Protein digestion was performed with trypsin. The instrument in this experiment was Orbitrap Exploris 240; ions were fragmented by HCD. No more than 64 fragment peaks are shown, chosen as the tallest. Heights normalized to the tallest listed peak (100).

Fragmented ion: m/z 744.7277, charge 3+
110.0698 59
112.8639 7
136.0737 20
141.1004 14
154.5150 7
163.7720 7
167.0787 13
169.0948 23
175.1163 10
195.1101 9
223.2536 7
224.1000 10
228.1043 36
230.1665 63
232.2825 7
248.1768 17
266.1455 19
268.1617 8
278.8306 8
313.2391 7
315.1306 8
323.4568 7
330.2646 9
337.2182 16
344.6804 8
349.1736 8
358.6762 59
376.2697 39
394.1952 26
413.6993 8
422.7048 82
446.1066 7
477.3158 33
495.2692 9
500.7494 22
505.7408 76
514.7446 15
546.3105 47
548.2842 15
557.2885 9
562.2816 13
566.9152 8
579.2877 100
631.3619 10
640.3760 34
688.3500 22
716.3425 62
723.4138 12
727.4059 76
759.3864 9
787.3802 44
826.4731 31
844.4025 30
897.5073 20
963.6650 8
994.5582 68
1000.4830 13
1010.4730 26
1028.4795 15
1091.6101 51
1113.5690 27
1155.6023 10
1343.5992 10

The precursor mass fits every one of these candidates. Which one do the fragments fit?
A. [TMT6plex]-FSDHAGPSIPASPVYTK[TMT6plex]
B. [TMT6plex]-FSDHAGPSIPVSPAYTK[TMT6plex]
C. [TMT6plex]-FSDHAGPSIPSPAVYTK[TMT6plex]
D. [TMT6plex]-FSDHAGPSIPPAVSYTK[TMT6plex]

The answer is D, [TMT6plex]-FSDHAGPSIPPAVSYTK[TMT6plex]. How many b and y ions does each candidate match? 16 for A, 16 for B, 16 for C and 18 for D.

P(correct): 99%
Peak assignments:
110.0698  immonium H
136.0737  immonium Y
141.1004  internal PA-CO
169.0948  internal PA
195.1101  internal PP
230.1665  cleaved tag
266.1455  internal PPA
268.1617  internal PAV
358.6762  b4^2
376.2697  y1
394.1952  b5^2
413.6993  b6-H2O^2
422.7048  b6^2
477.3158  y2
505.7408  b8-H2O^2
514.7446  b8^2
546.3105  y8^2
562.2816  b9-H2O^2
579.2877  b3
640.3760  y3
688.3500  a4
716.3425  b4
727.4059  y4
759.3864  a5
787.3802  b5
826.4731  y5
844.4025  b6
897.5073  y6
994.5582  y7
1000.4830  a8
1010.4730  b8-H2O
1028.4795  b8
1091.6101  y8